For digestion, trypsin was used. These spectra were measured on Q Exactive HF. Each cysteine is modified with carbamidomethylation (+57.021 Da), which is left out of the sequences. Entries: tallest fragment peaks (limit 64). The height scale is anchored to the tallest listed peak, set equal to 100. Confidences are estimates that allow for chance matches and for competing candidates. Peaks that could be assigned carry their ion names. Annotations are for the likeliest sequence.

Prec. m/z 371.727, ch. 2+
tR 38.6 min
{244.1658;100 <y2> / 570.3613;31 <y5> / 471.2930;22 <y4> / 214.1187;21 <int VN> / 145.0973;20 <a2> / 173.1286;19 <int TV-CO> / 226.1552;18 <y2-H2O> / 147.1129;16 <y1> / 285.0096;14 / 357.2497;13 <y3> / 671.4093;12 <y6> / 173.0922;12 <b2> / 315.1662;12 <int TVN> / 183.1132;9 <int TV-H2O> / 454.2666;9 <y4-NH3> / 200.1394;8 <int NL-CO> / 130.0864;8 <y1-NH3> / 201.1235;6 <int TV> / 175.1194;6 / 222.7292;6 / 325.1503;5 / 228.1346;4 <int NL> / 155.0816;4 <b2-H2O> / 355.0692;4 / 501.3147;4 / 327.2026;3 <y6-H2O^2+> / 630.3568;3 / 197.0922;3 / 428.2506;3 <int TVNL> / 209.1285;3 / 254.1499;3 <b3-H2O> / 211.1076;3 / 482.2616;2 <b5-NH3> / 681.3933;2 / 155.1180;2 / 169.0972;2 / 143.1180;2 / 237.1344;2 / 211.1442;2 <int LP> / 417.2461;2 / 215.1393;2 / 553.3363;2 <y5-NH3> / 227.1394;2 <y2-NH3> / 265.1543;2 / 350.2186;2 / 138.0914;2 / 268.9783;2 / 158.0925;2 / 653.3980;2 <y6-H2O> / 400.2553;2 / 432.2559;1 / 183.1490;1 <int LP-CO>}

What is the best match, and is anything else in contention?
ATVNLPK (secure)

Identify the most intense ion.
You are looking at y2 at m/z 244.1658, which corresponds to the last 2 residues (PK), charge 1+.

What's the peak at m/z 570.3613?
The signal at m/z 570.3613 is annotated y5: the last 5 residues (VNLPK), charge 1+.

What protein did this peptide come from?
Ribosomal protein (KK1_021573, A0A151TLS8), residues 166 to 172.